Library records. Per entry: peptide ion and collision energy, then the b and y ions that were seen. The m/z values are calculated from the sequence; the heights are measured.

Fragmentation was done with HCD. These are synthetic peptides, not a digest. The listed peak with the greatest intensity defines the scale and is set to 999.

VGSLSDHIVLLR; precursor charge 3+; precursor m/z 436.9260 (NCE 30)
Masse 605.351 Int. 999 (y_11 2+)
Masse 500.355 Int. 380 (y_4)
Masse 476.782 Int. 340 (y_8 2+)
Masse 576.840 Int. 320 (y_10 2+)
Masse 613.440 Int. 240 (y_5)
Masse 952.557 Int. 220 (y_8)
Masse 375.753 Int. 210 (y_6 2+)
Masse 157.097 Int. 190 (b_2)
Masse 533.324 Int. 180 (y_9 2+)
Masse 175.119 Int. 150 (y_1)
Masse 401.287 Int. 140 (y_3)
Masse 750.498 Int. 130 (y_6)
Masse 865.525 Int. 110 (y_7)
Masse 288.203 Int. 50 (y_2)
Masse 433.266 Int. 50 (y_7 2+)
Masse 567.830 Int. 50 (b_11 2+)
Masse 244.129 Int. 30 (b_3)
Masse 809.415 Int. 30 (b_8)

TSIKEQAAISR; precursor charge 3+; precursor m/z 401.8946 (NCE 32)
Masse 446.272 Int. 999 (y_4)
Masse 774.410 Int. 979 (y_7)
Masse 375.235 Int. 959 (y_3)
Masse 451.756 Int. 879 (y_8 2+)
Masse 262.151 Int. 709 (y_2)
Masse 517.309 Int. 619 (y_5)
Masse 645.368 Int. 559 (y_6)
Masse 175.119 Int. 470 (y_1)
Masse 189.087 Int. 380 (b_2)
Masse 902.505 Int. 240 (y_8)
Masse 508.298 Int. 120 (y_9 2+)
Masse 551.814 Int. 120 (y_10 2+)
Masse 758.404 Int. 70 (b_7)
Masse 687.367 Int. 60 (b_6)
Masse 559.309 Int. 50 (b_5)
Masse 188.121 Int. 40 (y_3 2+)
Masse 430.266 Int. 30 (b_4)
Masse 302.171 Int. 20 (b_3)
Masse 344.187 Int. 20 (b_6 2+)
Masse 223.640 Int. 10 (y_4 2+)

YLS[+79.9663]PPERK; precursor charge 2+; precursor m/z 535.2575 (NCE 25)
Masse 626.362 Int. 999 (y_5)
Masse 444.153 Int. 549 (b_3)
Masse 793.360 Int. 260 (y_6)
Masse 397.184 Int. 230 (y_6 2+)
Masse 277.155 Int. 190 (b_2)
Masse 313.685 Int. 170 (y_5 2+)
Masse 529.309 Int. 100 (y_4)
Masse 303.214 Int. 60 (y_2)
Masse 147.113 Int. 50 (y_1)
Masse 453.726 Int. 50 (y_7 2+)
Masse 923.402 Int. 30 (b_7)
Masse 767.301 Int. 20 (b_6)
Masse 906.444 Int. 20 (y_7)

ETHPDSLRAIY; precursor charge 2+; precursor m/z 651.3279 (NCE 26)
Masse 934.499 Int. 999 (y_8)
Masse 536.283 Int. 519 (y_9 2+)
Masse 368.156 Int. 380 (b_3)
Masse 560.791 Int. 190 (b_10 2+)
Masse 586.807 Int. 110 (y_10 2+)
Masse 722.420 Int. 90 (y_6)
Masse 467.753 Int. 60 (y_8 2+)
Masse 837.446 Int. 50 (y_7)
Masse 182.081 Int. 40 (y_1)
Masse 504.249 Int. 30 (b_9 2+)
Masse 580.236 Int. 20 (b_5)
Masse 1071.558 Int. 20 (y_9)
Masse 468.730 Int. 10 (b_8 2+)
Masse 522.303 Int. 10 (y_4)

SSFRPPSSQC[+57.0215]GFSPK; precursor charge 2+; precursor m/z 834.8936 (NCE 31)
Masse 244.166 Int. 999 (y_2)
Masse 1425.622 Int. 300 (b_13)
Masse 478.241 Int. 270 (b_4)
Masse 1191.521 Int. 250 (b_11)
Masse 331.198 Int. 240 (y_3)
Masse 147.113 Int. 130 (y_1)
Masse 596.277 Int. 120 (y_11 2+)
Masse 1338.590 Int. 120 (b_12)
Masse 974.469 Int. 60 (b_9)
Masse 695.318 Int. 50 (y_6)
Masse 713.314 Int. 40 (b_13 2+)
Masse 535.287 Int. 30 (y_5)
Masse 747.862 Int. 30 (y_13 2+)
Masse 846.410 Int. 30 (b_8)
Masse 1134.500 Int. 30 (b_10)
Masse 175.071 Int. 20 (b_2)
Masse 567.753 Int. 20 (b_10 2+)
Masse 669.798 Int. 20 (b_12 2+)
Masse 674.327 Int. 20 (y_12 2+)
Masse 759.378 Int. 20 (b_7)
Masse 791.378 Int. 20 (y_14 2+)
Masse 1094.494 Int. 20 (y_10)
Masse 575.294 Int. 10 (b_5)
Masse 761.841 Int. 10 (b_14 2+)
Masse 910.409 Int. 10 (y_8)
Masse 997.441 Int. 10 (y_9)

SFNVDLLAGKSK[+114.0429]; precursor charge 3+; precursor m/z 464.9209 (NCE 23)
Masse 604.341 Int. 999 (y_5)
Masse 533.304 Int. 689 (y_4)
Masse 676.330 Int. 500 (b_6)
Masse 579.828 Int. 280 (y_10 2+)
Masse 302.674 Int. 260 (y_5 2+)
Masse 235.108 Int. 180 (b_2)
Masse 789.414 Int. 170 (b_7)
Masse 563.246 Int. 160 (b_5)
Masse 717.425 Int. 150 (y_6)
Masse 945.536 Int. 110 (y_8)
Masse 359.216 Int. 90 (y_6 2+)
Masse 522.806 Int. 90 (y_9 2+)
Masse 261.156 Int. 70 (y_1)
Masse 476.283 Int. 70 (y_3)
Masse 448.219 Int. 50 (b_4)
Masse 653.362 Int. 50 (y_11 2+)
Masse 267.156 Int. 40 (y_4 2+)
Masse 349.151 Int. 40 (b_3)
Masse 830.509 Int. 30 (y_7)
Masse 415.758 Int. 20 (y_7 2+)

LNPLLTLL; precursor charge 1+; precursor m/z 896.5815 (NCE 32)
Masse 325.187 Int. 999 (b_3)
Masse 438.271 Int. 919 (b_4)
Masse 228.134 Int. 869 (b_2)
Masse 652.403 Int. 559 (b_6)
Masse 669.455 Int. 320 (y_6)
Masse 551.355 Int. 290 (b_5)
Masse 765.487 Int. 240 (b_7)
Masse 245.186 Int. 140 (y_2)
Masse 783.497 Int. 130 (y_7)
Masse 346.234 Int. 40 (y_3)
Masse 459.318 Int. 40 (y_4)

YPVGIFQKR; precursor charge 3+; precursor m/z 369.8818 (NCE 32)
Masse 748.446 Int. 999 (y_6)
Masse 578.341 Int. 559 (y_4)
Masse 847.515 Int. 340 (y_7)
Masse 374.727 Int. 290 (y_6 2+)
Masse 431.272 Int. 220 (y_3)
Masse 424.261 Int. 210 (y_7 2+)
Masse 175.119 Int. 190 (y_1)
Masse 289.674 Int. 130 (y_4 2+)
Masse 303.214 Int. 110 (y_2)
Masse 691.425 Int. 100 (y_5)
Masse 472.787 Int. 70 (y_8 2+)
Masse 346.216 Int. 60 (y_5 2+)
Masse 417.213 Int. 30 (b_4)
Masse 261.123 Int. 20 (b_2)
Masse 467.263 Int. 10 (b_8 2+)
Masse 530.297 Int. 10 (b_5)

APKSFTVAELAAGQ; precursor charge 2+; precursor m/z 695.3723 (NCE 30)
Masse 147.076 Int. 999 (y_1)
Masse 204.098 Int. 669 (y_2)
Masse 275.135 Int. 310 (y_3)
Masse 1115.609 Int. 300 (b_11)
Masse 931.488 Int. 280 (b_9)
Masse 731.409 Int. 260 (b_7)
Masse 466.248 Int. 250 (b_9 2+)
Masse 1044.572 Int. 240 (b_10)
Masse 1186.647 Int. 240 (b_12)
Masse 1243.668 Int. 210 (b_13)
Masse 346.172 Int. 170 (y_4)
Masse 522.790 Int. 170 (b_10 2+)
Masse 459.256 Int. 120 (y_5)
Masse 802.446 Int. 120 (b_8)
Masse 659.336 Int. 60 (y_7)
Masse 558.308 Int. 50 (b_11 2+)
Masse 593.827 Int. 50 (b_12 2+)
Masse 169.097 Int. 40 (b_2)